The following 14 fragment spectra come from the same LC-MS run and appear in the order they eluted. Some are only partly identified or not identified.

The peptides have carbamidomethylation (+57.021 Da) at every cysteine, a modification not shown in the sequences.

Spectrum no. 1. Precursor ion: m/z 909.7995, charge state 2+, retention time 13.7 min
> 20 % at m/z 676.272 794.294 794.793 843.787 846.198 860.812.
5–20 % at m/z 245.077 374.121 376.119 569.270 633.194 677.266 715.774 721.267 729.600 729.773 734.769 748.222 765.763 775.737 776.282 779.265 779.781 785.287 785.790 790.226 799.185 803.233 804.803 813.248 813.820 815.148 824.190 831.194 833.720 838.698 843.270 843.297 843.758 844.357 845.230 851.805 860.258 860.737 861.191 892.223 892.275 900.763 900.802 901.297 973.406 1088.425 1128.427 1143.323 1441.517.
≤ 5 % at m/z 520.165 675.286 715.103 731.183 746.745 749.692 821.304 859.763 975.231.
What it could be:
- TCEERPAEDGS[+79.9663]DEED, probability 0.99
Precursor mass error: -5.0 ppm | Explained intensity: 57% | Bonds covered: 7 of 14 | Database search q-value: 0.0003 | Source protein: WD repeat-containing protein 55 (WDR55, Q9H6Y2) | Species: Homo sapiens | Observed mass: 1817.584 Da | Cleavage: one end was not made by the enzyme
Peak identities:
- 731.183: y6
- 846.198: y7
- 975.231: y8
- 1143.323: y10
- 779.265: y13++
- 520.165: b4
- 676.272: b5
- 844.357: b7
- 973.406: b8
- 1088.425: b9
- 843.297: b14++
- 245.077: y2-H2O
- 374.121: y3-H2O
- 633.194: y6-H3PO4
- 748.222: y7-H3PO4
- 1128.427: b10-NH3
- 729.773: b13-H3PO4++
- 794.294: b14-H3PO4++
- 860.812: precursor-H3PO4++
- 900.802: precursor-H2O++
- 901.297: precursor-NH3++
- 794.793: b14-H3PO4++ isotope

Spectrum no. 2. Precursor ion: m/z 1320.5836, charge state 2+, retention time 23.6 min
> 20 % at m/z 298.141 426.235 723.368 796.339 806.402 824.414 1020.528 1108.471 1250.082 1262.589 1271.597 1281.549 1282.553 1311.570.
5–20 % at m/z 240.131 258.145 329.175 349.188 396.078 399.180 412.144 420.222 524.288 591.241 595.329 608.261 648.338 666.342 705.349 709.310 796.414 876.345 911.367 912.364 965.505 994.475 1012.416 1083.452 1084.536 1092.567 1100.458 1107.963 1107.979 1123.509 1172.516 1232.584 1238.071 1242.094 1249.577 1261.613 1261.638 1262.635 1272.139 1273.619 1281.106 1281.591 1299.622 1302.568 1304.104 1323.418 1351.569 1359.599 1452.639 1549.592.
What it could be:
- PAEKPAETPVATS[+79.9663]PTATDSTSGDSSR, probability 0.85
- PAEKPAETPVAT[+79.9663]SPTATDSTSGDSSR, probability 0.15
The doubt is over which residue is modified.
Precursor mass error: -2.8 ppm | Explained intensity: 62% | Bonds covered: 14 of 25 | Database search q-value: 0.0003 | Source protein: UV excision repair protein RAD23 homolog B (RAD23B, P54727) | Species: Homo sapiens | Observed mass: 2639.153 Da
Peak identities, assuming the first:
- 349.188: y3
- 608.261: y6
- 709.310: y7
- 796.339: y8
- 911.367: y9
- 1012.416: y10
- 1083.452: y11
- 1281.549: y13
- 1549.592: y15
- 1107.979: y22++
- 298.141: b3
- 426.235: b4
- 723.368: b7
- 824.414: b8
- 1020.528: b10
- 1359.599: b13
- 591.241: y6-NH3
- 705.349: b7-H2O
- 806.402: b8-H2O
- 1261.638: b13-H3PO4
- 796.414: a8
- 1271.597: precursor-H3PO4++
- 1311.570: precursor-H2O++
- 258.145: internal EK
- 1282.553: y13 isotope

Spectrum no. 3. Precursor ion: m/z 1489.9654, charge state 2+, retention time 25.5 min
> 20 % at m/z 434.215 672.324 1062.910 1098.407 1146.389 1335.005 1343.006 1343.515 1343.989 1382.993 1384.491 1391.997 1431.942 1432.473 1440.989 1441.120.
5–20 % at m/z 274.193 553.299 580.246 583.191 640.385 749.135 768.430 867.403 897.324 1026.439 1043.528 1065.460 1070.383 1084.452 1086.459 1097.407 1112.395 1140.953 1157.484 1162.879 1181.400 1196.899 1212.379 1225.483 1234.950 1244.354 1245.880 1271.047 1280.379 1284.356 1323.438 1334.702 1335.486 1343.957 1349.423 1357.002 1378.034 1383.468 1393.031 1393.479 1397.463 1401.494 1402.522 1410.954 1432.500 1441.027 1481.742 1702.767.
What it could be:
- AFGES[+79.9663]S[+79.9663]TES[+79.9663]DEEEEEGCGHTHCVR, probability 0.20
- AFGES[+79.9663]ST[+79.9663]ES[+79.9663]DEEEEEGCGHTHCVR, probability 0.05
- AFGESS[+79.9663]T[+79.9663]ES[+79.9663]DEEEEEGCGHTHCVR, probability 0.05
The doubt is over which residue is modified.
Observed mass: 2977.916 Da
Peak identities, assuming the first:
- 274.193: y2
- 434.215: y3
- 672.324: y5
- 1026.439: y8
- 1070.383: y17++
- 1065.460: y9-H2O
- 1112.395: y18-NH3++
- 1440.989: precursor-H3PO4++

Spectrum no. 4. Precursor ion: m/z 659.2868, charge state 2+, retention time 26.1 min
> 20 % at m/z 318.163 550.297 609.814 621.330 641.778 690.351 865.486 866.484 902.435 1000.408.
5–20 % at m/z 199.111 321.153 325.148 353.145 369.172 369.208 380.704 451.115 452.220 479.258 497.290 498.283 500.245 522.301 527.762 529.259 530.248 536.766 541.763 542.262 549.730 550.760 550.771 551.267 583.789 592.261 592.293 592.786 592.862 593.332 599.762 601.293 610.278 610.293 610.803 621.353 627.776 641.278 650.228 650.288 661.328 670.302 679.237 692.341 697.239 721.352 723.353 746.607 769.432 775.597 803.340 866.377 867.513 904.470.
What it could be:
- PPGQVAAS[+79.9663]PDPTT, probability 0.85
Precursor mass error: -4.5 ppm | Explained intensity: 44% | Bonds covered: 4 of 12 | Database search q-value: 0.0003 | Source protein: 5-hydroxymethyl-dUMP N-hydrolase (DNPH1, O43598) | Species: Homo sapiens | Observed mass: 1316.559 Da | Cleavage: one end was not made by the enzyme
Peak identities:
- 318.163: y3
- 697.239: y6
- 479.258: b5
- 550.297: b6
- 621.330: b7
- 1000.408: b10
- 670.302: y7-H3PO4
- 690.351: b8-H3PO4
- 902.435: b10-H3PO4
- 522.301: a6
- 593.332: a7
- 610.293: precursor-H3PO4++

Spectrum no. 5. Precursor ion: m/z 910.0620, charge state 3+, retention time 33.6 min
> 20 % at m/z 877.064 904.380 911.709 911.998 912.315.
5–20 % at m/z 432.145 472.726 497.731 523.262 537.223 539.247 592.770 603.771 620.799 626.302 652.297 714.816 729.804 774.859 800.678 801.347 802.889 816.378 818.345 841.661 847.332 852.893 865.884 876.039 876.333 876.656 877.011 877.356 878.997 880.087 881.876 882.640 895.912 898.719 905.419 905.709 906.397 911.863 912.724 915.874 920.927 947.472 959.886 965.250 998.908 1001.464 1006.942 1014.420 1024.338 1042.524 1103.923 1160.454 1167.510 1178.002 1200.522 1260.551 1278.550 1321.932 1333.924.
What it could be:
- SVCGHLENTSVGNS[+79.9663]PNPSSAENSFR with an M+1 precursor, probability 0.30
- SVCGHLENTSVGNS[+79.9663]PN[+0.9840]PSSAENSFR, probability 0.15
- SVCGHLENTSVGN[+0.9840]S[+79.9663]PNPSSAENSFR, probability 0.10
- SVCGHLEN[+0.9840]TSVGNS[+79.9663]PNPSSAENSFR, probability 0.05
Deamidation and a 13C precursor both add about 1 Da.
Observed mass: 2727.164 Da (M+1 peak)
Peak identities, assuming the first:
- 523.262: y4
- 652.297: y5
- 497.731: y9++
- 592.770: b11++
- 915.874: b17++
- 816.378: y16-H3PO4++
- 1167.510: b11-NH3
- 877.064: precursor-H3PO4+++

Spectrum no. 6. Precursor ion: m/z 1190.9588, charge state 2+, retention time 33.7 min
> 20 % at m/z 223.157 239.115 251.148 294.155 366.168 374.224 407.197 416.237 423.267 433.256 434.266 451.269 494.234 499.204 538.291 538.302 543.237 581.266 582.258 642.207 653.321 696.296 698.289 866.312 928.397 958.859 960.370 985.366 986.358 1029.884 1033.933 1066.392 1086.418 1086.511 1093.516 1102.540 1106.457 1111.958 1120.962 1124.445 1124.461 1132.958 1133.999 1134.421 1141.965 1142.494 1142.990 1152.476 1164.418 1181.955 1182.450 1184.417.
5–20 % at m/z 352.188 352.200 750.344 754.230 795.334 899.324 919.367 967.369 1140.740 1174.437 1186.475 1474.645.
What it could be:
- LHTVSDCDTSS[+79.9663]ICEDSFDGR, probability 0.45
- LHTVSDCDTS[+79.9663]SICEDSFDGR, probability 0.30
- LHTVSDCDT[+79.9663]SSICEDSFDGR, probability 0.25
The doubt is over which residue is modified.
Source protein: Scavenger receptor class A member 5 (SCARA5, Q6ZMJ2) | Species: Homo sapiens | Observed mass: 2379.903 Da
Peak identities, assuming the first:
- 494.234: y4
- 581.266: y5
- 696.296: y6
- 985.366: y8
- 1134.421: y19++
- 251.148: b2
- 352.200: b3
- 451.269: b4
- 538.302: b5
- 653.321: b6
- 928.397: b8
- 967.369: y8-H2O
- 433.256: b4-H2O
- 795.334: b7-H2O
- 1066.392: b18-H2O++
- 223.157: a2
- 1141.965: precursor-H3PO4++
- 1181.955: precursor-H2O++
- 1182.450: precursor-NH3++

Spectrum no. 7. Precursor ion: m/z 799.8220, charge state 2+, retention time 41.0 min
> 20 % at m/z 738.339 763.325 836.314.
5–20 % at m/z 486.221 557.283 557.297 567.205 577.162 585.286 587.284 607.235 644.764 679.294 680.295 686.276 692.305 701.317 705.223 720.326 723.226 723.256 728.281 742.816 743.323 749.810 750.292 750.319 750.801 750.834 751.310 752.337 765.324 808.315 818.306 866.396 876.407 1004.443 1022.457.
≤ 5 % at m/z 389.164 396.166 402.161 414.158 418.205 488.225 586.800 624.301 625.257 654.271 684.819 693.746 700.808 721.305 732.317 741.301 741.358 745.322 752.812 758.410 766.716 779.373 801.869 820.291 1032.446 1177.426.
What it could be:
- NDS[+79.9663]PTQIPVSSDVC, probability 0.55
Observed mass: 1597.629 Da
Peak identities:
- 567.205: y5
- 763.325: y7
- 876.407: y8
- 723.226: b6
- 836.314: b7
- 745.322: y7-H2O
- 577.162: b5-H2O
- 625.257: b6-H3PO4
- 705.223: b6-H2O
- 738.339: b7-H3PO4
- 818.306: b7-H2O
- 808.315: a7
- 750.834: precursor-H3PO4++
- 389.164: internal VSSD
- 585.286: internal PVSSDV

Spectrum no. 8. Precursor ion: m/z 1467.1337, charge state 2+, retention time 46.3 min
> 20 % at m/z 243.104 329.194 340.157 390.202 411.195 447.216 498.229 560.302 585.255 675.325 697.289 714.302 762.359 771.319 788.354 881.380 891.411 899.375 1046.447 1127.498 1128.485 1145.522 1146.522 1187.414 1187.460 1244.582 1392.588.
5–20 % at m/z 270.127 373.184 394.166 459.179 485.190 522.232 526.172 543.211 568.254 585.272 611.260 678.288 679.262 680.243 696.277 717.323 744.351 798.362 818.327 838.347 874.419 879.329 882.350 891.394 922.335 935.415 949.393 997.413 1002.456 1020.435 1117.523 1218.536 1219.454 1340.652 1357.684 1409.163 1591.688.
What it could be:
- PNQASSEGQFVVLSSSQS[+79.9663]EESDLGEGGK, probability 0.35
- PNQASSEGQFVVLSS[+79.9663]SQSEESDLGEGGK, probability 0.25
- PNQASSEGQFVVLSSS[+79.9663]QSEESDLGEGGK, probability 0.20
- PNQASSEGQFVVLS[+79.9663]SSQSEESDLGEGGK, probability 0.15
The doubt is over which residue is modified.
Source protein: DCC-interacting protein 13-alpha (APPL1, Q9UKG1) | Species: Homo sapiens | Observed mass: 2932.253 Da
Peak identities, assuming the first:
- 390.202: y4
- 447.216: y5
- 560.302: y6
- 675.325: y7
- 762.359: y8
- 891.411: y9
- 1020.435: y10
- 1187.460: y11
- 1218.536: y23++
- 340.157: b3
- 411.195: b4
- 498.229: b5
- 585.255: b6
- 714.302: b7
- 771.319: b8
- 899.375: b9
- 1046.447: b10
- 1145.522: b11
- 1244.582: b12
- 1357.684: b13
- 744.351: y8-H2O
- 1002.456: y10-H2O
- 1591.688: y16-H3PO4
- 935.415: y18-H2O++
- 394.166: b4-NH3
- 696.277: b7-H2O
- 697.289: b7-NH3
- 881.380: b9-H2O
- 882.350: b9-NH3
- 1127.498: b11-H2O
- 1128.485: b11-NH3
- 1340.652: b13-NH3
- 1117.523: a11
- 1146.522: b11 isotope

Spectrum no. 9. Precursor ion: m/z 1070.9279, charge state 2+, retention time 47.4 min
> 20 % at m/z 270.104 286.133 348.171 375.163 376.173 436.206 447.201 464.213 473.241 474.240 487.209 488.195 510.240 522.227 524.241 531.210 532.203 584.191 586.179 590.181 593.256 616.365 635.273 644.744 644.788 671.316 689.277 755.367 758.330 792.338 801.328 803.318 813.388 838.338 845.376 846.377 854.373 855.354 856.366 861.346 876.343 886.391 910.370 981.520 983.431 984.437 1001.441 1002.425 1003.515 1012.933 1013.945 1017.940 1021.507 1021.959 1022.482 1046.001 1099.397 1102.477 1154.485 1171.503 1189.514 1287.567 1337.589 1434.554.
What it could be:
- ASSFAENFSTSS[+79.9663]SSFAYDR, probability 0.70
- ASSFAENFSTS[+79.9663]SSSFAYDR, probability 0.20
The doubt is over which residue is modified.
Source protein: CKLF-like MARVEL transmembrane domain-containing protein 8 (CMTM8, Q8IZV2) | Species: Homo sapiens | Observed mass: 2139.841 Da
Peak identities, assuming the first:
- 524.241: y4
- 671.316: y5
- 845.376: y7
- 1099.397: y9
- 1434.554: y12
- 464.213: b5
- 593.256: b6
- 854.373: b8
- 1001.441: y9-H3PO4
- 1102.477: y10-H3PO4
- 1189.514: y11-H3PO4
- 375.163: b4-H2O
- 689.277: b7-H2O
- 846.377: y7 isotope

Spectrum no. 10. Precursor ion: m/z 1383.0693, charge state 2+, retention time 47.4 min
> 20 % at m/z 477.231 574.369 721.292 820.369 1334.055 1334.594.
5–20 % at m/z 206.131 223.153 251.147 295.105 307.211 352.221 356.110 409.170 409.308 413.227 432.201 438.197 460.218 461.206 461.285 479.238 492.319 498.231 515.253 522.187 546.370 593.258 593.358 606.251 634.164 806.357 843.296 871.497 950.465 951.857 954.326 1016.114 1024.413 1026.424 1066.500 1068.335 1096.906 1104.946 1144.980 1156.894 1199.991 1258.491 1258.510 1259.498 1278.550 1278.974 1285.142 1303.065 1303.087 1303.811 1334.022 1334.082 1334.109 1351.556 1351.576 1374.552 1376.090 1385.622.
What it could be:
- HLPLLPAES[+79.9663]EEEDEM[+15.9949]EVEDQDSK, probability 0.80
Observed mass: 2764.124 Da
Peak identities:
- 477.231: y4
- 721.292: y6
- 820.369: y7
- 251.147: b2
- 461.285: b4
- 574.369: b5
- 871.497: b8
- 1144.980: b19++
- 1199.991: b20-H2O++
- 223.153: a2
- 1334.082: precursor-H3PO4++
- 1374.552: precursor-NH3++
- 492.319: internal PLLPA

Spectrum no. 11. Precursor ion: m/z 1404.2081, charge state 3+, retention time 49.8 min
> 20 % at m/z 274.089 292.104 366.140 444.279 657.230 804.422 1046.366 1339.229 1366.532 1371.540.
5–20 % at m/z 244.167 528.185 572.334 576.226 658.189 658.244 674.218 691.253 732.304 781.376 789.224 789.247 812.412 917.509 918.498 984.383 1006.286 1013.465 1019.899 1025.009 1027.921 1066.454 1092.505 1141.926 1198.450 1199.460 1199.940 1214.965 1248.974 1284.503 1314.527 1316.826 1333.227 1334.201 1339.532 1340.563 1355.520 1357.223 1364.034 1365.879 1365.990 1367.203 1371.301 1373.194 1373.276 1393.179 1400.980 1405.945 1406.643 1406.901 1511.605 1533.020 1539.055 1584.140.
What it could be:
- YVES[+79.9663]DDEKPLDDETVNEDAS[+79.9663]NENS[+79.9663]ENDITMQSLPK, probability 0.75
- YVES[+79.9663]DDEKPLDDET[+79.9663]VNEDASNENS[+79.9663]ENDITMQSLPK, probability 0.10
The doubt is over which residue is modified.
Source protein: Transcriptional regulator ATRX (ATRX, P46100) | Species: Homo sapiens | Observed mass: 4209.602 Da
Peak identities, assuming the first:
- 244.167: y2
- 444.279: y4
- 572.334: y5
- 804.422: y7
- 917.509: y8
- 1198.450: y20++
- 1316.826: y33+++
- 674.218: b5
- 789.224: b6
- 1046.366: b8
- 1371.540: b11
- 1533.020: b25++
- 1027.921: y18-H3PO4++
- 576.226: b5-H3PO4
- 691.253: b6-H3PO4

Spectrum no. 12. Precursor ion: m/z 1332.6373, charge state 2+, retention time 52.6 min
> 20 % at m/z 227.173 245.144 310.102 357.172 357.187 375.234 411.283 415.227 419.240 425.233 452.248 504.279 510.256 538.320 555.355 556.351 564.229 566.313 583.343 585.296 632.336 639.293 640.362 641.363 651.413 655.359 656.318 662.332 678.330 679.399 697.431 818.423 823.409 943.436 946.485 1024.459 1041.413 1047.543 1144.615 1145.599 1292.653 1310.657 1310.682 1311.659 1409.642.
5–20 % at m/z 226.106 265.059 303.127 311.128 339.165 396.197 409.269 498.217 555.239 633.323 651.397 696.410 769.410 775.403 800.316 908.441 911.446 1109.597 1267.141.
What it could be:
- ILLENLGEASSQPS[+79.9663]PTQSVQETVR with an M+1 precursor, probability 0.85
Explained intensity: 26% | Bonds covered: 9 of 23 | Source protein: Intermembrane lipid transfer protein VPS13C (VPS13C, Q709C8) | Species: Homo sapiens | Observed mass: 2663.260 Da (M+1 peak)
Peak identities:
- 375.234: y3
- 504.279: y4
- 632.336: y5
- 818.423: y7
- 946.485: y8
- 1047.543: y9
- 1144.615: y10
- 227.173: b2
- 583.343: b5
- 1310.682: y12-H3PO4
- 566.313: b5-NH3
- 679.399: b6-NH3
- 1109.597: b11-H2O
- 303.127: internal SSQ

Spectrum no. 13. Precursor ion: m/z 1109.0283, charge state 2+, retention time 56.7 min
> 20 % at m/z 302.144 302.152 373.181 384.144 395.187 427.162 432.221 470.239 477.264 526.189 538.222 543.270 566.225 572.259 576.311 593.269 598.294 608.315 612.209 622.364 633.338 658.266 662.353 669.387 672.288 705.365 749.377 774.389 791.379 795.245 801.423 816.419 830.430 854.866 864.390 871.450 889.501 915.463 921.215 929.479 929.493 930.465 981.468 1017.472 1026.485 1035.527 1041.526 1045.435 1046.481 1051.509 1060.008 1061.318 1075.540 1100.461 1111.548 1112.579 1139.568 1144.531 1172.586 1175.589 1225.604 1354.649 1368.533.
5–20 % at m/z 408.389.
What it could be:
- GVSS[+79.9663]PIAGPAQPPPWPQPAPW, probability 0.40
- GVS[+79.9663]SPIAGPAQPPPWPQPAPW, probability 0.10
The doubt is over which residue is modified.
Observed mass: 2216.042 Da
Peak identities, assuming the first:
- 302.152: y2
- 373.181: y3
- 470.239: y4
- 598.294: y5
- 1075.540: y9
- 1172.586: y10
- 864.390: y7-NH3
- 1354.649: y12-NH3

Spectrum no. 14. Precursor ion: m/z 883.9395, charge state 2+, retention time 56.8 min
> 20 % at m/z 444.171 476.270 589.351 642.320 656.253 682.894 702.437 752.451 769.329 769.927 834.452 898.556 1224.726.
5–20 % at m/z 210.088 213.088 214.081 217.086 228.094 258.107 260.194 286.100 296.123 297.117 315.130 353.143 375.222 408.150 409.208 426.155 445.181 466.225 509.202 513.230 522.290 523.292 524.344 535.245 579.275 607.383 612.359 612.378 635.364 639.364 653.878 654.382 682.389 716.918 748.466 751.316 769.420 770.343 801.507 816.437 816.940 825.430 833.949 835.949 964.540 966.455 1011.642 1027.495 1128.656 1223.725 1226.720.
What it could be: none found
Observed mass: 1765.864 Da

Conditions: The sample was prepared from Homo sapiens. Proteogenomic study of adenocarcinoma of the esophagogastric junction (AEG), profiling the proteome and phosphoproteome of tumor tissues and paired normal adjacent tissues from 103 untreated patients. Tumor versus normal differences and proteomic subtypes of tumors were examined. The digesting enzyme was trypsin. The measurements were made on autoflex.